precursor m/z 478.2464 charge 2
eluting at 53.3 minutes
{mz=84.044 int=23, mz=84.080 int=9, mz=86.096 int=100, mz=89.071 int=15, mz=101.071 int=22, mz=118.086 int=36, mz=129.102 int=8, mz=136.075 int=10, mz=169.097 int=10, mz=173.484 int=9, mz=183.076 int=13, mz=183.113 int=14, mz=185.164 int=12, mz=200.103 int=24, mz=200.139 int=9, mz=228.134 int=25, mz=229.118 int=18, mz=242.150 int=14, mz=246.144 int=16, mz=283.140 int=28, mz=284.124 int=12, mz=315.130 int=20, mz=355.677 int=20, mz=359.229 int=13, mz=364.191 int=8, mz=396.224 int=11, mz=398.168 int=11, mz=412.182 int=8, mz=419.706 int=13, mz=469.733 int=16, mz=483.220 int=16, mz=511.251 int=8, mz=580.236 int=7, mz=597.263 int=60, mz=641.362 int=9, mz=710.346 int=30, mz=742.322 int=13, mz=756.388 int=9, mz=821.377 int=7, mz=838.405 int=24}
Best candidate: AQDPANLQV
Confidence: 99%
Chemical formula: C40H66N12O15 | Error: +1.2 ppm | Protein match: Adhesion G-protein coupled receptor G2 (ADGRG2, Q8IZP9) | Position in protein: 467-475
Matched peaks:
{mz=84.044 int=23 immonium Q-NH3, mz=84.080 int=9 ?, mz=86.096 int=100 immonium L/I, mz=89.071 int=15 ?, mz=101.071 int=22 immonium Q, mz=118.086 int=36 y1, mz=129.102 int=8 ?, mz=136.075 int=10 ?, mz=169.097 int=10 int PA, mz=173.484 int=9 ?, mz=183.076 int=13 b2-NH3, mz=183.113 int=14 ?, mz=185.164 int=12 ?, mz=200.103 int=24 b2, mz=200.139 int=9 ?, mz=228.134 int=25 y2-H2O, mz=229.118 int=18 y2-NH3, mz=242.150 int=14 int LQ, mz=246.144 int=16 y2, mz=283.140 int=28 int PAN, mz=284.124 int=12 int DPA, mz=315.130 int=20 b3, mz=355.677 int=20 ?, mz=359.229 int=13 y3, mz=364.191 int=8 ?, mz=396.224 int=11 int PANL, mz=398.168 int=11 int DPAN, mz=412.182 int=8 b4, mz=419.706 int=13 ?, mz=469.733 int=16 parent-NH3^2+, mz=483.220 int=16 b5, mz=511.251 int=8 ?, mz=580.236 int=7 b6-NH3, mz=597.263 int=60 b6, mz=641.362 int=9 y6, mz=710.346 int=30 b7, mz=742.322 int=13 ?, mz=756.388 int=9 y7, mz=821.377 int=7 b8-NH3, mz=838.405 int=24 b8}

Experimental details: Organism of origin: Homo sapiens. Sample details: run type: fraction series; strain: SK-N-MC expressing HLA-A*02:01; material: cells; health: Ewing sarcoma; treatment: interferon gamma; dose: 100 IU/mL; time: 24 h; extract: HLA class I peptides (bb7.2 immunoprecipitation); fraction: 3. Digestion: none; peptides measured without protease treatment. MS instrument: Orbitrap Fusion | fragmentation: HCD.